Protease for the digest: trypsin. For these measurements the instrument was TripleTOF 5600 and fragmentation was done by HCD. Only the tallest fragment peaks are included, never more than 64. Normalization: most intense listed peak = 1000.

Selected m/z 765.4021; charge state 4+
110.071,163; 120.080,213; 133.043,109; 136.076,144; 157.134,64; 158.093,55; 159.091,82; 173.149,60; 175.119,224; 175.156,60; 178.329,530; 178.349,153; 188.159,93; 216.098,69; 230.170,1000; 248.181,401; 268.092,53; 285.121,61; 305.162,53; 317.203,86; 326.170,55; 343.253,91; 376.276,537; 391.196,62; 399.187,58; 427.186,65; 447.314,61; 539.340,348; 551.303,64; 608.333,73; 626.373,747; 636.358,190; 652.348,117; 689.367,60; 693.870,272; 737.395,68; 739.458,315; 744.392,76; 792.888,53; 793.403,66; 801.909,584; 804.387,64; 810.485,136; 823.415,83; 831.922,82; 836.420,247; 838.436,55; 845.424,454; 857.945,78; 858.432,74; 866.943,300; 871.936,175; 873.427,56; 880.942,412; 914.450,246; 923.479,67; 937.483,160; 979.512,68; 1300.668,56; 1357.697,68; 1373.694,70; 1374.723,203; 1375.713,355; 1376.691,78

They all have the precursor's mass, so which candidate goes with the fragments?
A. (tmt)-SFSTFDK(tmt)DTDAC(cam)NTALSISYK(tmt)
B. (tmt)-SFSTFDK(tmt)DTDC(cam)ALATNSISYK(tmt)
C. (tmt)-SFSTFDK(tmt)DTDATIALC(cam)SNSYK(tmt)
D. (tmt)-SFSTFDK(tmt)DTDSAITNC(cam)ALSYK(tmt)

D - (tmt)-SFSTFDK(tmt)DTDSAITNC(cam)ALSYK(tmt).

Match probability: 0.90
Fragment assignments: imm(F) = 120.080 | imm(C(cam)) = 133.043 | imm(Y) = 136.076 | internal TN = 216.098 | intact tag = 230.170 | b1 = 317.203 | y1 = 376.276 | y2 = 539.340 | b3 = 551.303 | y3 = 626.373 | b7^2+ = 636.358 | b4 = 652.348 | internal DK(tmt)DT = 689.367 | b8^2+ = 693.870 | y4 = 739.458 | b9^2+ = 744.392 | b10^2+ = 801.909 | b11-18^2+ = 836.420 | b11^2+ = 845.424 | b12-18^2+ = 871.936 | b12^2+ = 880.942 | b6 = 914.450 | b13^2+ = 937.483